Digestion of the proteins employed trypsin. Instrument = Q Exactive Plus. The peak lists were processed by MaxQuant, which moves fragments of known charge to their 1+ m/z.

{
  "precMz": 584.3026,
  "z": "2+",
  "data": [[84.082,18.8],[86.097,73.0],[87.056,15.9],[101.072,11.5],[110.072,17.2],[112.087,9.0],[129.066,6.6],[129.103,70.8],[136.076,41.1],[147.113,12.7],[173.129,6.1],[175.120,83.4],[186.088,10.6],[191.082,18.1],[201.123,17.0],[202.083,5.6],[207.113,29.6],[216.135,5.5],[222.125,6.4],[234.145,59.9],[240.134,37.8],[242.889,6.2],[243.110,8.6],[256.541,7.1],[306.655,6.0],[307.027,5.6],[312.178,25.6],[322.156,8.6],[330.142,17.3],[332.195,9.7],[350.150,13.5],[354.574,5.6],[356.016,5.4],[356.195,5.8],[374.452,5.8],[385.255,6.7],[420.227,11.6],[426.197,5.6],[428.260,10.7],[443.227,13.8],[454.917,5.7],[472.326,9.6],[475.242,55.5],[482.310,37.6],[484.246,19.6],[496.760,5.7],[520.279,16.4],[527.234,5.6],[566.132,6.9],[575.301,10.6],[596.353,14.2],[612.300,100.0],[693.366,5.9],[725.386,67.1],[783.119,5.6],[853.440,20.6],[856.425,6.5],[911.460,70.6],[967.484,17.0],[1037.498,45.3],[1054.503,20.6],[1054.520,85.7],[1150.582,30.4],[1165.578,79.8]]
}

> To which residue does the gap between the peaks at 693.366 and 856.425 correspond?
They sit 163.059 apart, and that matches tyrosine (Y) (residue mass 163.063).

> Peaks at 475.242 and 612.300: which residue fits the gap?
The observed gap, 137.058, agrees with the residue mass of histidine (H), 137.059.

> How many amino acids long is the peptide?
Its length is 9 residues.

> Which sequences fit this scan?
ISNQLHYHR
Confidence in the match: secure
Lower-ranked matches: nothing close

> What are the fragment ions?
- y4, 612.30
- y8, 1054.52
- y1, 175.12
- immonium L/I, 86.10
- y5, 725.39
- y3, 475.24
- y8-NH3, 1037.50
- immonium Y, 136.08
- y2, 312.18
- y6, 853.44
- y7²⁺, 484.25
- internal SNQ, 330.14
- immonium H, 110.07
- y7, 967.48
- b2, 201.12
- immonium N, 87.06
- b4, 443.23
- immonium Q, 101.07
- prec-H2O²⁺, 575.30
- immonium R-NH3, 112.09
- internal NQ, 243.11
- b7, 856.43
- a2, 173.13
- y4²⁺, 306.66
- b6, 693.37
- internal NQL, 356.20
- b4-NH3, 426.20
- internal SN, 202.08